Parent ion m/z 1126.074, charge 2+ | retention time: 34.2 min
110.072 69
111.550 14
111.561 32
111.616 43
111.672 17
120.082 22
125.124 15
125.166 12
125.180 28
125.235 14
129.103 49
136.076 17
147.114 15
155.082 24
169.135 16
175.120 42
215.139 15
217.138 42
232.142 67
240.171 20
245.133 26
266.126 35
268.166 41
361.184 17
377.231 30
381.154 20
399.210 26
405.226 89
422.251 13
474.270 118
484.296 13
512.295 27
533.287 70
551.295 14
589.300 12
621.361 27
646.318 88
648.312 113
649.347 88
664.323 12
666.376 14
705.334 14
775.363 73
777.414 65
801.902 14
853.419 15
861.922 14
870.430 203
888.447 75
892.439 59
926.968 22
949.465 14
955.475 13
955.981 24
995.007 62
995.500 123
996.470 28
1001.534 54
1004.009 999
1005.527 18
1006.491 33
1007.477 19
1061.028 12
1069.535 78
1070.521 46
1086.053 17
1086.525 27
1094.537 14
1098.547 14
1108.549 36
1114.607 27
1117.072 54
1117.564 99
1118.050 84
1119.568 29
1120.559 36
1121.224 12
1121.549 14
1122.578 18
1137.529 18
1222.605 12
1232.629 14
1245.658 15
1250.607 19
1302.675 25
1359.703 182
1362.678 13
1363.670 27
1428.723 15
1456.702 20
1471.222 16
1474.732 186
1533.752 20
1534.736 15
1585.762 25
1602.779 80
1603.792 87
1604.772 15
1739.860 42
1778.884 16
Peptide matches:
#1 IMPGIHP[+15.9949]NGGM[+15.9949]IIIEGDIEGR: 0.80
#2 IMPGIH[+15.9949]P[+15.9949]NGGMIIIEGDIEGR: 0.20
Taxon: Methanococcus maripaludis
Precursor neutral mass: 2250.133 Da
Ions assigned (first sequence): imm. H at 110.072; PG internal at 155.082; y1 at 175.120; a2 at 217.138; y2 at 232.142; b2 at 245.133; PGI internal at 268.166; y3 at 361.184; b4 at 399.210; PGIH internal at 405.226; y4 at 474.270; a5 at 484.296; b5 at 512.295; y5 at 589.300; a6 at 621.361; y6 at 646.318; b6 at 649.347; y7 at 775.363; y15^2+ at 801.902; y16-NH3^2+ at 861.922; y16^2+ at 870.430; y8 at 888.447; y17^2+ at 926.968; y18^2+ at 955.475; y18^2+ isotope at 955.981; y19-H2O^2+ at 995.007; y19-NH3^2+ at 995.500; y9 at 1001.534; y19^2+ at 1004.009; y20-NH3^2+ at 1061.028; y20^2+ at 1069.535; y10 at 1114.607; precursor-H2O^2+ at 1117.072; precursor-NH3^2+ at 1117.564; b11 at 1137.529; b12 at 1250.607; b13 at 1363.670; y15-NH3 at 1585.762; y15 at 1602.779; y15 isotope at 1603.792; y16 at 1739.860

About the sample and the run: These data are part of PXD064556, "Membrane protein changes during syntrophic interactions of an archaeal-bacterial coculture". The study's record names Nitratidesulfovibrio vulgaris str. Hildenborough and Methanococcus maripaludis S2. Recorded for this sample: material: whole cells; medium: CCMA medium, anaerobic, 37 °C; time: stationary phase. Protease: trypsin. Fragmentation by HCD; spectra measured on Orbitrap Exploris 480.